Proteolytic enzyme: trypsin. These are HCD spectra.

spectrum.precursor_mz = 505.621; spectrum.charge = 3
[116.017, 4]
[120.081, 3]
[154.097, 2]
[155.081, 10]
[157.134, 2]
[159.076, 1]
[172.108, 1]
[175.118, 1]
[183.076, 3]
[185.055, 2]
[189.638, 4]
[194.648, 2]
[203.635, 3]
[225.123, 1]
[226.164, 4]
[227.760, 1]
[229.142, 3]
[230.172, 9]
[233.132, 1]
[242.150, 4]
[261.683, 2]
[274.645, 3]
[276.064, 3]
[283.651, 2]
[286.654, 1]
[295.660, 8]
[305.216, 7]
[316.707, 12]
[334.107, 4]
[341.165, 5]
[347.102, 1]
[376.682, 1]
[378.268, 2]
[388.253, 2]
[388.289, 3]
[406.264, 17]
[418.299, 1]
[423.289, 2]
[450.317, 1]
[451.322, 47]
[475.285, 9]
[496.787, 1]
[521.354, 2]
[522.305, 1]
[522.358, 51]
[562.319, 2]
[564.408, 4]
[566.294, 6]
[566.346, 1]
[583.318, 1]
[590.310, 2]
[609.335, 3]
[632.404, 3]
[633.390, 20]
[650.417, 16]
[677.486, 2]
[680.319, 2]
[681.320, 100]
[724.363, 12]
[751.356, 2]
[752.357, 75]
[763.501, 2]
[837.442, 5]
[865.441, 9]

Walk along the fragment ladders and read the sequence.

Precursor m/z 505.621, charge 3+, neutral mass 1513.841 Da.

The y ions, taken from the C-terminus, build up from water plus a proton (19.018):
y1 451.322: +432.304 = K(+304.21)
y2 522.358: +71.036 = A
y3 650.417: +128.059 = Q
y4 763.501: +113.084 = L/I
From the end of the y ladder to the whole peptide (MH+): 751.35 = unidentified residues

b fragments, read from the N-terminus, starting with one proton (1.007):
b1 406.264: +405.257 = T with the terminal +304.21
b2 566.294: +160.030 = C(+57.02)
b3 681.320: +115.026 = D
b4 752.357: +71.037 = A
b5 865.441: +113.084 = L/I
Remainder from the last b ion to MH+ minus water: 631.40 = unidentified residues

The matching sequence is (+304.21)-TC(+57.02)DALQAK(+304.21), which has a calculated mass of 1513.842 Da. The steps do not tell L from I, so the letters chosen there are not shown by the ladders.

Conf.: 0.99
Marked peaks: y1 at 451.32; y1²⁺ at 226.16; y2 at 522.36; y2²⁺ at 261.68; y3 at 650.42; y4 at 763.50; y6²⁺ at 475.29; b1 at 406.26; b2 at 566.29; b3 at 681.32; b4 at 752.36; b5 at 865.44; y3-H2O at 632.40; y3-NH3 at 633.39; a1 at 378.27; a4 at 724.36; a5 at 837.44; internal LQ at 242.15; internal C(+57.02)D at 276.06; internal C(+57.02)DA at 347.10; tag ion at 305.22